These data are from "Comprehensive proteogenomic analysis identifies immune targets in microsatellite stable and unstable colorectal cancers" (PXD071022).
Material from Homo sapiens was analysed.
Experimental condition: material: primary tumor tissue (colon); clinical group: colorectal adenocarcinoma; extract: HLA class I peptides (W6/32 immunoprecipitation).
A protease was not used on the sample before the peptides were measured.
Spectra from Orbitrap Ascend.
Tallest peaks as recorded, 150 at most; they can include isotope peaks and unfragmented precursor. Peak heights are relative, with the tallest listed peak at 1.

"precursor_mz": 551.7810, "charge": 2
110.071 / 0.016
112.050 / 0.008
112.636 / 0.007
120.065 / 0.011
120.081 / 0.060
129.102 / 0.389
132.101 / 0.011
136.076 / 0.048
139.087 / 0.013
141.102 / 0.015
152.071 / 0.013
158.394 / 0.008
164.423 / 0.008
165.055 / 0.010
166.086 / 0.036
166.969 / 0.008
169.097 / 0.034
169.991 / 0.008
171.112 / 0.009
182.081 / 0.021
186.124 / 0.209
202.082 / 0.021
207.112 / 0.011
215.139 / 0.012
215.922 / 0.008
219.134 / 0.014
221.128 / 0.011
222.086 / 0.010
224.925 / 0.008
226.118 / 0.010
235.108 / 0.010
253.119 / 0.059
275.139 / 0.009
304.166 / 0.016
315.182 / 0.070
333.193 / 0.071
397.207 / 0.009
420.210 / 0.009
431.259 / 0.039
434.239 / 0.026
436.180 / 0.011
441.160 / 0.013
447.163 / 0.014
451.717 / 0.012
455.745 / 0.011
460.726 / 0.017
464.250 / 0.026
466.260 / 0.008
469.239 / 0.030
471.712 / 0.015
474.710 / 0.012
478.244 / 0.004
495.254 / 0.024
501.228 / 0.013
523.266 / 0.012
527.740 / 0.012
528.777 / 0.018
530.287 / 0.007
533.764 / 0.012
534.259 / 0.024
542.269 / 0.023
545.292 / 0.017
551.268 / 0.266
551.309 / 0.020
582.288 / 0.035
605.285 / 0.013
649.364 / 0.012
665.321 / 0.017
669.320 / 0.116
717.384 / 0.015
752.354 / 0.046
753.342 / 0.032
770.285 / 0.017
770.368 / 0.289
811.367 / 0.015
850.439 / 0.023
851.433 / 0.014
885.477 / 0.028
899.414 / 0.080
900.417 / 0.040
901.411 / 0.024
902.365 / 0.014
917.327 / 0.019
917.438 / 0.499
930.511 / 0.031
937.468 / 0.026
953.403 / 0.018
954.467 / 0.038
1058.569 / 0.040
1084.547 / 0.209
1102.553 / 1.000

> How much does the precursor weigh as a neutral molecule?
The value is 1101.547 Da, the product of (m/z − 1.00728) and 2.

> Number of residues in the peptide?
Length: 10 residues.

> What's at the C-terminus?
F, phenylalanine.

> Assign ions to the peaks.
120.081 is imm. F | 166.086 is y1 | 169.097 is b2-NH3 | 186.124 is b2 | 202.082 is int(SN) | 235.108 is y2-H2O | 253.119 is y2 | 315.182 is b3-H2O | 333.193 is b3 | 434.239 is b4 | 436.180 is y4-H2O | 460.726 is b9-NH3^2+ | 464.250 is int(KFTS) | 469.239 is b9^2+ | 523.266 is y9^2+ | 582.288 is y5 | 649.364 is b6 | 669.320 is y6 | 752.354 is y7-H2O | 753.342 is y7-NH3 | 770.368 is y7 | 850.439 is b8 | 899.414 is y8-H2O | 900.417 is y8-H2O isotope | 917.438 is y8 | 937.468 is b9 | 1102.553 is prec

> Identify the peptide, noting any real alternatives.
GKFTSKSNSF - 0.99

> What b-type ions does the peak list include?
b2, b3, b4, b6, b8 and b9.

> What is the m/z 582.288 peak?
At m/z 582.288: y5, corresponding to the last 5 residues (KSNSF), charge 1+.

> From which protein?
Zinc finger protein 776 (ZNF776, Q68DI1), residues 242 to 251.

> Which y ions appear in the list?
y1, y2, y5, y6, y7, y8 and y9.